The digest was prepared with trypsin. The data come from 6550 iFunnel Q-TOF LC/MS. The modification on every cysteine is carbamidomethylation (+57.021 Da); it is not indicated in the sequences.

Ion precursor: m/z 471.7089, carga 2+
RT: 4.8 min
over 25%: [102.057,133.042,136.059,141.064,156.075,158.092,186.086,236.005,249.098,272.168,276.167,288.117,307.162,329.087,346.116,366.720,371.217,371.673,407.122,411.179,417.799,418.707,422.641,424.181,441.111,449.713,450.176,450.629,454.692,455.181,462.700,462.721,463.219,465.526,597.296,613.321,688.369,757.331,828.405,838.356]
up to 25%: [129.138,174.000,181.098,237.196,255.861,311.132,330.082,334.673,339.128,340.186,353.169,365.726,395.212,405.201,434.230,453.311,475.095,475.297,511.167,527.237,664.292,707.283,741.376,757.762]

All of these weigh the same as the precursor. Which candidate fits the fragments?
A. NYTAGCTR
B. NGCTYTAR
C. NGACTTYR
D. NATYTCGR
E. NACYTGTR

Option E. b and y ions matched to peaks: 1 for A, 0 for B, 0 for C, 2 for D and 6 for E.

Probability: 98%
Annotated peaks:
y2+ 276.167
y4+ 434.230
y5+ 597.296
y6+ 757.331
b2+ 186.086
b3+ 346.116
b3-NH3+ 329.087
a2+ 158.092
precursor-H2O++ 462.700
imm. C(cam) 133.042